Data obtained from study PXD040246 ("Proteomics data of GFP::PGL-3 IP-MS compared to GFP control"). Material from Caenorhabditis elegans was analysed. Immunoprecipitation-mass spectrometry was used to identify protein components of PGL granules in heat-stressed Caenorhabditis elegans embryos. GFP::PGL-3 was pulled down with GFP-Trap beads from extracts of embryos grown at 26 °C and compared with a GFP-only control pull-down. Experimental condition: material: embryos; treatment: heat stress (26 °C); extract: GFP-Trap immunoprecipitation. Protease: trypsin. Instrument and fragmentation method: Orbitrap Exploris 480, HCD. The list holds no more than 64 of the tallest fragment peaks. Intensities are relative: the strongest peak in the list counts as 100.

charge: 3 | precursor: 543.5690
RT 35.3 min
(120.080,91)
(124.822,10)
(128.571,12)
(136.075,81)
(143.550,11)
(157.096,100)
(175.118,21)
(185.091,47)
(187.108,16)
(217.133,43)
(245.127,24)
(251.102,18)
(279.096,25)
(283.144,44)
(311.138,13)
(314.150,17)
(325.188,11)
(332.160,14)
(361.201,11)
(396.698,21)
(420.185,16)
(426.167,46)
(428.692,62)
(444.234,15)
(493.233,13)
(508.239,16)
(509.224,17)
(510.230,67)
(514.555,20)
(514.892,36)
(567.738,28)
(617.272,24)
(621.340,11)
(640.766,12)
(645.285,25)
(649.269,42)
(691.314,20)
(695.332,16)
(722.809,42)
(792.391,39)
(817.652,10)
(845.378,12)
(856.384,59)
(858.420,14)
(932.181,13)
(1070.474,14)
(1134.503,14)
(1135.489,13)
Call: SPFYDYPNHM[+15.9949]WR
ID confidence: 99%
Mods: oxidation on M10 | Chemical formula: C76H97N19O20S | Calculated mass: 1627.6878 Da | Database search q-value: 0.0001 | Protein's organism: Caenorhabditis elegans
Annotated peaks:
m/z 157.10: a2
m/z 120.08: imm F
m/z 136.08: imm Y
m/z 510.23: y7(2+)
m/z 428.69: y6(2+)
m/z 856.38: y6
m/z 185.09: b2
m/z 426.17: internal FYD
m/z 283.14: internal FY-CO
m/z 217.13: internal PF-CO
m/z 649.27: y9(2+)
m/z 722.81: y10(2+)
m/z 792.39: y6-CH4SO
m/z 514.89: y11(3+) 13C
m/z 567.74: y8(2+)
m/z 645.29: y4
m/z 279.10: internal YD
m/z 617.27: y9-CH4SO(2+)
m/z 245.13: internal PF
m/z 175.12: y1
m/z 396.70: y6-CH4SO(2+)
m/z 514.56: y11(3+)
m/z 251.10: internal YD-CO
m/z 314.15: b3-H2O
m/z 695.33: y5-CH4SO
m/z 420.19: y6-NH3(2+)
m/z 508.24: y3
m/z 444.23: y3-CH4SO
m/z 1070.47: y8-CH4SO
m/z 332.16: b3
m/z 311.14: internal FY
m/z 640.77: y9-NH3(2+)
m/z 361.20: y2